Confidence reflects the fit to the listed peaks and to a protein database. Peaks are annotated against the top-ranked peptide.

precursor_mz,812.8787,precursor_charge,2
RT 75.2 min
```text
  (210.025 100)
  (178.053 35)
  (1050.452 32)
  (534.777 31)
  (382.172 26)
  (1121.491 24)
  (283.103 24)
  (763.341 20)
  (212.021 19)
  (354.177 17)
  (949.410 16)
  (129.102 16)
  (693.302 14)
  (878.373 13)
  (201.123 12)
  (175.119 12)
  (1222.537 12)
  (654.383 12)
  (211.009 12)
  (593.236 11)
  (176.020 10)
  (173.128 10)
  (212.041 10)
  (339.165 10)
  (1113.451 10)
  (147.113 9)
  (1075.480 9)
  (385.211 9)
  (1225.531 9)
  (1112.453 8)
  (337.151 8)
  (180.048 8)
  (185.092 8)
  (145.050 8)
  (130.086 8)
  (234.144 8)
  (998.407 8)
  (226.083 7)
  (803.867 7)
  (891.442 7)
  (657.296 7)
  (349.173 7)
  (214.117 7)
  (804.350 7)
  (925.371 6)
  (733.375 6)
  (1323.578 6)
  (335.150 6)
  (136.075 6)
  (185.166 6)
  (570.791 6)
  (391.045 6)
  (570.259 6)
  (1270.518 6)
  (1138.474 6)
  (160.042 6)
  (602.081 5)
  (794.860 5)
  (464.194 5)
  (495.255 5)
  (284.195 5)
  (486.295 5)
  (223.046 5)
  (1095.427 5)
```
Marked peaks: y1 +R (175.119); y2 +C(cam) (335.150); y3 +E (464.194); y4 +E (593.236); y6 +GI (763.341); y7 +D (878.373); y8 +A (949.410); y9 +T (1050.452); y10 +A (1121.491); y11 +T (1222.537); y12 +T (1323.578); b2 +SL (201.123); b4-H2O (385.211); a2 (173.128); prec-H2O++ (803.867)
Proposed peptides:
  SLTTTATADGIEEC(cam)R - 0.99
Modifications: carbamidomethylation on C14; Mass error: +1.1 ppm; Share of listed intensity explained: 26%; Bond coverage: 12 of 14; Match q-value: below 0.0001; Source protein: Peroxisomal acyl-coenzyme A oxidase 1 (ACX1, O65202); Measured neutral mass: 1623.743 Da; Residues the ladder does not order: S1-L2, G10-I11

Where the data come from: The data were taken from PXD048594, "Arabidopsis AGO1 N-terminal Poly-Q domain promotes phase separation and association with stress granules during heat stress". The sample was obtained from Arabidopsis thaliana. Sample details: material: seedlings, GFP immunoprecipitate. Digestion: trypsin. For these measurements the instrument was Q Exactive Plus.